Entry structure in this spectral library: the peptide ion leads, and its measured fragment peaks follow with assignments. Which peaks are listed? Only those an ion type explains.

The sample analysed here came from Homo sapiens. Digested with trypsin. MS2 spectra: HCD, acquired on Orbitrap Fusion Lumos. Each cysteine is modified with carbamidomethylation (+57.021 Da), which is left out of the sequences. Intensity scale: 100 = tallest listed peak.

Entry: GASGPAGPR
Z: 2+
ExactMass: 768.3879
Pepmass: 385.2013
MZ,Int.,ion
101.072,100,a(2)
112.088,1,imm(R-NH3)
117.067,8,internal-SG-CO
127.051,4,internal-SG-H2O
127.087,11,internal-GP-CO
129.066,78,b(2)
141.066,6,internal-AS-H2O
141.103,6,internal-PA-CO
145.061,13,internal-SG
155.082,12,internal-GP
158.092,1,y(1)-NH3
159.077,4,internal-AS
169.098,6,internal-PA
175.120,8,y(1)
198.088,17,b(3)-H2O
216.099,11,b(3)
224.104,13,internal-SGP-H2O
226.119,4,internal-GPA
242.115,6,internal-SGP
249.146,62,y(5)++
255.110,22,b(4)-H2O
255.146,7,y(2)-NH3
272.173,8,y(2)
273.119,1,b(4)
277.658,9,y(6)++
312.168,18,y(3)-NH3
321.173,3,y(7)++
329.194,48,y(3)
347.684,2,y(8)-H2O++
352.163,6,b(5)-H2O
376.197,3,precursor-H2O++
383.204,1,y(4)-NH3
400.232,54,y(4)
423.201,1,b(6)-H2O
480.258,4,y(5)-NH3
497.285,85,y(5)
537.283,1,y(6)-NH3
554.307,53,y(6)
623.326,5,y(7)-H2O
624.317,3,y(7)-NH3
641.338,79,y(7)
ID confidence: almost certain

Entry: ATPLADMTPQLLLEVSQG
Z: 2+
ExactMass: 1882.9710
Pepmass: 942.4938
MZ,Int.,ion
101.071,54,imm(Q)
102.055,14,imm(E)
173.092,14,b(2)
186.087,82,y(2)-H2O
187.071,82,y(2)-NH3
204.098,89,y(2)
252.134,25,b(3)-H2O
270.145,15,b(3)
274.103,68,y(3)-NH3
282.181,52,internal-PLA
291.129,96,y(3)
297.156,13,internal-VSQ-H2O
315.165,15,internal-VSQ
339.202,59,internal-PQL
342.202,14,internal-LEV
355.233,15,a(4)
356.217,23,internal-LLE
383.230,23,b(4)
390.198,22,y(4)
397.207,100,internal-PLAD
436.254,14,b(5)-H2O
452.290,41,internal-PQLL
454.267,18,b(5)
528.246,19,internal-PLADM
551.280,16,b(6)-H2O
565.370,27,internal-PQLLL
629.295,31,internal-PLADMT
682.321,16,b(7)-H2O
694.413,45,internal-PQLLLE
700.332,16,b(7)
783.369,31,b(8)-H2O
801.380,35,b(8)
1026.493,14,b(10)
1083.605,17,y(10)
1139.576,19,b(11)
ID confidence: almost certain

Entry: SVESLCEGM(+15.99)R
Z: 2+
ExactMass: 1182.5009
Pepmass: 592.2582
MZ,Int.,ion
102.056,5,imm(E)
104.054,2,imm(M)
133.043,5,imm(C(cam))
159.113,100,a(2)
173.129,2,internal-SL-CO
175.119,6,y(1)
187.108,40,b(2)
189.087,2,internal-ES-CO
199.072,6,internal-ES-H2O
201.124,3,internal-SL
217.082,4,internal-ES
229.118,2,internal-VE
315.179,4,y(3)-CH4SO
316.150,6,b(3)
334.629,2,y(5)++
379.177,8,y(3)
385.173,3,b(4)-H2O
403.182,2,b(4)
444.222,4,y(4)-CH4SO
508.220,8,y(4)
604.252,12,y(5)-CH4SO
668.250,14,y(5)
717.335,6,y(6)-CH4SO
781.334,5,y(6)
804.367,15,y(7)-CH4SO
868.368,10,y(7)
933.410,17,y(8)-CH4SO
979.394,2,y(8)-H2O
997.409,11,y(8)
ID confidence: almost certain